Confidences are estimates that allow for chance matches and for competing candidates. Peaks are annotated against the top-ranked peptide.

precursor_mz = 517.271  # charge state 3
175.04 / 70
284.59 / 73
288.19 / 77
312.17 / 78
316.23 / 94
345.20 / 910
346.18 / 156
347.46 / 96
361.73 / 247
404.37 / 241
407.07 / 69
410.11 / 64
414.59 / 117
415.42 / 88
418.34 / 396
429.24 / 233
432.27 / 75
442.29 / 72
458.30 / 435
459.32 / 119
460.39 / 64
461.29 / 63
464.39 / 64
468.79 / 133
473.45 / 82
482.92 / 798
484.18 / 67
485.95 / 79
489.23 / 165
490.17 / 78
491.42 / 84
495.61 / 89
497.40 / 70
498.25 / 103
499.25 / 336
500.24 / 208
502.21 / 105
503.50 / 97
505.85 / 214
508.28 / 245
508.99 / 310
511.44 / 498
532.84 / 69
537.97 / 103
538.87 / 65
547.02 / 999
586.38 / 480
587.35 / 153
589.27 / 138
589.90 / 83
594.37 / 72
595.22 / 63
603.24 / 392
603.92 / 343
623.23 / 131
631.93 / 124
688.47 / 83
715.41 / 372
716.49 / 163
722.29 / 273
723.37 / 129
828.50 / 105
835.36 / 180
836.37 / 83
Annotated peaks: 175.04 = y1, 288.19 = y2, 345.20 = y3, 458.30 = y4, 586.38 = y5, 715.41 = y6, 828.50 = y7, 414.59 = y7^2+, 464.39 = y8^2+, 407.07 = b4, 623.23 = b6, 312.17 = b6^2+, 722.29 = b7, 361.73 = b7^2+, 835.36 = b8, 418.34 = b8^2+, 482.92 = b9^2+, 547.02 = b10^2+, 603.24 = b11^2+, 688.47 = b13^2+, 537.97 = b10-H2O^2+, 594.37 = b11-H2O^2+, 631.93 = b12^2+ or y11-H2O^2+, 511.44 = p-H2O^3+, 459.32 = y4 M+1, 587.35 = y5 M+1, 716.49 = y6 M+1, 723.37 = b7 M+1, 836.37 = b8 M+1
Leading candidate: PGDHSEVLEQLGLR (0.99)
Explained intensity: 63% | Backbone bonds with an ion: 9 of 13 | Precursor neutral mass: 1548.791 Da | Cleavage: one end was not made by the enzyme

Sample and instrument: Experimental condition: run type: standard; material: synthetic tryptic peptide pool. Acquired on Orbitrap Fusion ETD with CID. Fragments were measured at unit resolution, so match them within 0.5 m/z. The sample consists of synthetic peptides.